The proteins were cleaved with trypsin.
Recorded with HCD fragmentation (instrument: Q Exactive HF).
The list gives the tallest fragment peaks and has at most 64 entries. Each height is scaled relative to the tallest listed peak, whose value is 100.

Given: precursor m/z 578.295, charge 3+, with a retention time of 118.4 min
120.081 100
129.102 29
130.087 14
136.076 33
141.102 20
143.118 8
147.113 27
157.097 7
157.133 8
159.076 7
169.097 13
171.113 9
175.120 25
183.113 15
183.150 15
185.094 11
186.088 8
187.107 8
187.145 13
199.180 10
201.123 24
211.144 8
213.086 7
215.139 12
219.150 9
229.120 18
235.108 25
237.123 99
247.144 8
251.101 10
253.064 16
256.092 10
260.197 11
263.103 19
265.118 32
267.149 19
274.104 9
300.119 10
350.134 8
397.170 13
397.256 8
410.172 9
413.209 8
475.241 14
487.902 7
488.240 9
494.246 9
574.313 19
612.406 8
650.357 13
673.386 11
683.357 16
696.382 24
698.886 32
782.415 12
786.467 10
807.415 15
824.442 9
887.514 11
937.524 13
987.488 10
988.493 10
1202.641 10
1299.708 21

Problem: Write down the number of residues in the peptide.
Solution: The peptide is 15 residues long.

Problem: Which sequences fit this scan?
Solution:
* IDFFDSALQGNQHLK (near certain)

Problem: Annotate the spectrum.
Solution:
mz,ion
120.08,imm F
129.10,y1-H2O
147.11,y1
696.38,y6
201.12,a2
229.12,b2
807.42,y7-NH3
130.09,y1-NH3
937.52,y8
260.20,y2
256.09,internal DSA-H2O
824.44,y7
410.17,internal DFF
274.10,internal DSA
397.26,y3
350.13,internal FDS
Probable second peptide in the scan: TYAPPSDLTLVVHYR, 3+, precursor 577.98. Ions: y1 175.12, b2 265.12, y3 475.24, y4 574.31, y6 786.47, y7 887.51, y11 1299.71